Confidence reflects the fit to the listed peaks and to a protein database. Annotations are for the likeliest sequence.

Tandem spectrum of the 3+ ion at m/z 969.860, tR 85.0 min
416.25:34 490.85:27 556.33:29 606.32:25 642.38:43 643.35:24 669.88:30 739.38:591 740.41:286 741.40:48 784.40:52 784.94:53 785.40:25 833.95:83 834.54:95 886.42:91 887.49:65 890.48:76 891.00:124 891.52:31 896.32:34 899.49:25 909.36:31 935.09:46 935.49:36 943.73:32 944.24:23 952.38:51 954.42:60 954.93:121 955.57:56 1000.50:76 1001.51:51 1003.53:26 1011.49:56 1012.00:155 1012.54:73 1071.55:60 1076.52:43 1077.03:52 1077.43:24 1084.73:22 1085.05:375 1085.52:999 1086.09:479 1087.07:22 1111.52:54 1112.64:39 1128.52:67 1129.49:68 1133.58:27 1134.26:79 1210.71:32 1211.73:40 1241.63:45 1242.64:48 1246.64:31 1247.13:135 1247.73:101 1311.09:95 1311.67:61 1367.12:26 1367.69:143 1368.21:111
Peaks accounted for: 416.25 -> y3 +QLR, 642.38 -> y5 +PE, 739.38 -> y6 +P, 886.42 -> y7 +F, 1000.50 -> y8 +N, 1128.52 -> y9 +Q, 1241.63 -> y10 +L, 1210.71 -> b8, 784.40 -> b11++ +QND, 833.95 -> b12++ +V, 891.00 -> b13++ +L, 954.93 -> b14++ +Q, 1011.49 -> b15++ +N, 1085.52 -> b16++ +F, 1133.58 -> b17++ +P, 1247.13 -> b19++ +PE, 1311.09 -> b20++ +Q, 1367.69 -> b21++ +L, 643.35 -> y5 iso1, 740.41 -> y6 iso1, 887.49 -> y7 iso1, 1001.51 -> y8 iso1
Top candidate: [+304.2071]-QHVESLIVQNDVLQNFPPEQLR
Match confidence: 99%
Modifications: a TMTpro tag on the N-terminus
Calculated mass: 2906.5575 Da
Bond coverage: 11 of 21
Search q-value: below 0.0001
Observed mass: 2906.558 Da
Stretches of unproven order: Q1-V8, Q9-D11, P18-E19

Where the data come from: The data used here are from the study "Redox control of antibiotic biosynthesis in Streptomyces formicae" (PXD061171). The sample is from Streptomyces formicae. The protease used was trypsin. How were the spectra acquired? On Orbitrap Eclipse, using CID. Fragment m/z values are accurate only to about 0.5.